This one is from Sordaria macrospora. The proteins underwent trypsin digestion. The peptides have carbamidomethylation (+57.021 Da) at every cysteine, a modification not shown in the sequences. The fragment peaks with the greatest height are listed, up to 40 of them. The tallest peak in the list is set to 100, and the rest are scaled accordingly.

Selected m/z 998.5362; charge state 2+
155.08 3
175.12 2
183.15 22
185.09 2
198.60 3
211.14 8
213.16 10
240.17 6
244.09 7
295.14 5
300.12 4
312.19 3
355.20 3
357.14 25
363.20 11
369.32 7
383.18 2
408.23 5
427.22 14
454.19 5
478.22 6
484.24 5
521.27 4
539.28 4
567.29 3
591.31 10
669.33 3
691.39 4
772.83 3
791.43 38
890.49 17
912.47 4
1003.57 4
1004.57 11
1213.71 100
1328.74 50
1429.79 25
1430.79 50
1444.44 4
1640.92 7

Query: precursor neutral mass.
First m/z − 1.00728, then × 2: 1995.058 Da.

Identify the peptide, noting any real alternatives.
[+42.0106]-AADGPITDPLLVTVLDTSR
P(correct): 99%

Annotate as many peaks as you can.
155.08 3 internal-GP
175.12 2 y(1)
183.15 22 internal-PI-CO
185.09 2 b(2)
198.60 3 ?
211.14 8 internal-PI
213.16 10 internal-LV
240.17 6 ?
244.09 7 internal-ADG
295.14 5 ?
300.12 4 b(3)
312.19 3 internal-PIT
355.20 3 ?
357.14 25 b(4)
363.20 11 y(3)
369.32 7 ?
383.18 2 ?
408.23 5 ?
427.22 14 internal-PITD
454.19 5 b(5)
478.22 6 y(4)
484.24 5 ?
521.27 4 ?
539.28 4 ?
567.29 3 ?
591.31 10 y(5)
669.33 3 ?
691.39 4 ?
772.83 3 ?
791.43 38 y(7)
890.49 17 y(8)
912.47 4 ?
1003.57 4 y(9)
1004.57 11 ?
1213.71 100 y(11)
1328.74 50 y(12)
1429.79 25 y(13)
1430.79 50 ?
1444.44 4 ?
1640.92 7 ?

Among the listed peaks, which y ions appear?
y1, y3, y4, y5, y7, y8, y9, y11, y12 and y13.

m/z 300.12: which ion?
The signal at m/z 300.12 corresponds to b(3), namely the first 3 residues (AAD), charge 1+.

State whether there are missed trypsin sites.
None were missed.